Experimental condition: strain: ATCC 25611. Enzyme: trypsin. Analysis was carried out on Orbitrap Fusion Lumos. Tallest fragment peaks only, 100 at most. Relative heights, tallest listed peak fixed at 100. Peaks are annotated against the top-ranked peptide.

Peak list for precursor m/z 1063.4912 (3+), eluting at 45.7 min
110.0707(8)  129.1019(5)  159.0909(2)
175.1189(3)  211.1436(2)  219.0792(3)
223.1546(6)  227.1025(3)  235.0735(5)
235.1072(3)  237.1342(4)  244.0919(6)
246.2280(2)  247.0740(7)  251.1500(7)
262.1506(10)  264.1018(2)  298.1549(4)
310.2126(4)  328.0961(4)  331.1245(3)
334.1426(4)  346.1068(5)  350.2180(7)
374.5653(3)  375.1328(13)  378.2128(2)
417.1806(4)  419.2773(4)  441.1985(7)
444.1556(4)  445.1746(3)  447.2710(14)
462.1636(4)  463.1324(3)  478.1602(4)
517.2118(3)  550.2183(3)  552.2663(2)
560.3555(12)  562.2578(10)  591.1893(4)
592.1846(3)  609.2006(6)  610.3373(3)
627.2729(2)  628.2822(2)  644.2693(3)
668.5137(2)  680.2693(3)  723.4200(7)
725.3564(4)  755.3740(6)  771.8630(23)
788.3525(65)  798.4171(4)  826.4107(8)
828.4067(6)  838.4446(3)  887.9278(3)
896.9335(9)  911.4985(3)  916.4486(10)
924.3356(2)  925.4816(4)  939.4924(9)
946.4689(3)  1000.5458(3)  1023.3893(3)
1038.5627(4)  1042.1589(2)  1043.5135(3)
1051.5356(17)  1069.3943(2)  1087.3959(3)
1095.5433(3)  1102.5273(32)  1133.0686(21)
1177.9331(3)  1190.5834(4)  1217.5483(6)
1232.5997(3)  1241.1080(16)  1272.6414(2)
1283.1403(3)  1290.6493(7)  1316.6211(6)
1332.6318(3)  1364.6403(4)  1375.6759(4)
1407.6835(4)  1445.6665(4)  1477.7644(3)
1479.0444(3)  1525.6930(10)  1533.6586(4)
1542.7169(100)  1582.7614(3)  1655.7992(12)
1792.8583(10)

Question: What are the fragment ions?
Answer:
ion	m/z
y1 +R	175.1189
y2 +S	262.1506
y5 +NGE	562.2578
y7 +PE	788.3525
y8 +K	916.4486
y9 +W	1102.5273
y10 +D	1217.5483
y11 +V	1316.6211
y12 +E	1445.6665
y13 +P	1542.7169
y13++	771.8630
y14 +I	1655.7992
y14++	828.4067
y15 +H	1792.8583
y15++	896.9335
y16++ +V	946.4689
y18++ +PL	1051.5356
y19++ +Y	1133.0686
y20++ +D	1190.5834
y21++ +T	1241.1080
y22++ +V	1290.6493
y24++ +SM[Oxidation]	1407.6835
b2 +MD	247.0740
b3 +Q	375.1328
b4 +S	462.1636
b5 +M[Oxidation]	609.2006
b8 +VTD	924.3356
b13	1533.6586
y13-NH3	1525.6930
y15-H2O++	887.9278
y21-NH3++	1232.5997
y24-CH4SO++	1375.6759
b4-H2O	444.1556
b5-H2O	591.1893
b6-CH4SO	644.2693
b9-H2O	1069.3943
b14-CH4SO	1582.7614
a2	219.0792
parent-CH4SO+++	1042.1589
int PL	211.1436
int HI-CO	223.1546
int PE	227.1025
int SM[Oxidation]	235.0735
int VH	237.1342
int DQ	244.0919
int HI	251.1500
int PLV	310.2126
int DQS	331.1245
int SM[Oxidation]V	334.1426
int LVH	350.2180
int PEVD	441.1985
int PLVH	447.2710
int DQSM[Oxidation]	478.1602
int PLVHI	560.3555
int PEVDW	627.2729
int PEVDWK	755.3740
H immonium	110.0707
W immonium	159.0909

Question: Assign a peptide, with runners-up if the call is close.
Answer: MDQSM[Oxidation]VTDYPLVHIPEVDWKPENGESR
Match confidence: 99%

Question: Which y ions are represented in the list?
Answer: y1, y2, y5, y7, y8, y9, y10, y11, y12, y13, y14, y15, y16, y18, y19, y20, y21, y22 and y24.

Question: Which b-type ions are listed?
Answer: b2, b3, b4, b5, b8 and b13.

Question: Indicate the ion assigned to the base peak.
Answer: That's y13 at m/z 1542.7169, in other words the last 13 residues (PEVDWKPENGESR), charge 1+.

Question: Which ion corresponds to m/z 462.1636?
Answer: You are looking at b4 at m/z 462.1636, which corresponds to the first 4 residues (MDQS), charge 1+.